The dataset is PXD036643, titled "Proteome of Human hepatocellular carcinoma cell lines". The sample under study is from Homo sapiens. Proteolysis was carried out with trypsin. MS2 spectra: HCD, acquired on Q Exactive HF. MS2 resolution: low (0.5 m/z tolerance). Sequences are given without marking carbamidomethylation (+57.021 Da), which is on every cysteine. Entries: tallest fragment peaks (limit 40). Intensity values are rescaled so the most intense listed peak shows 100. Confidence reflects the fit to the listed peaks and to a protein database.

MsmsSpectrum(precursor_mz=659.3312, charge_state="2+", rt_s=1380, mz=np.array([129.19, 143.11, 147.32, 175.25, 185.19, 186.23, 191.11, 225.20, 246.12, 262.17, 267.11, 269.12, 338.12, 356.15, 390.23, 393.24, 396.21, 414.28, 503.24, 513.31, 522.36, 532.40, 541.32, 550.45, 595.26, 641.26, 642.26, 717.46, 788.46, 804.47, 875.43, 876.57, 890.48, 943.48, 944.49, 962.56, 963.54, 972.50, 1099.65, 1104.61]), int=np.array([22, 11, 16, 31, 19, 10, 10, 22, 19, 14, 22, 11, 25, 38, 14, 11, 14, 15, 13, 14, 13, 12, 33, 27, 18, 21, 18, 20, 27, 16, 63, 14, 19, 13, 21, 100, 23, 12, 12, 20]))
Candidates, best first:
1) SMHSSATLIQSR 99%
Elemental formula: C53H92N18O19S | Calculated mass: 1316.6507 Da | Precursor mass error: -2.2 ppm | Intensity explained: 57% | Backbone bonds with an ion: 9 of 11 | Neutral mass: 1316.648 Da
Matched peaks: y1 (175.25), a2 (191.11), y2 (262.17), b3-H2O (338.12), b3 (356.15), y3 (390.23), y4 (503.24), y10-H2O++ (541.32), y10++ (550.45), y6 (717.46), y7 (788.46), y8 (875.43), y8 13C (876.57), y9-H2O (944.49), y9 (962.56), y9 13C (963.54), y10 (1099.65)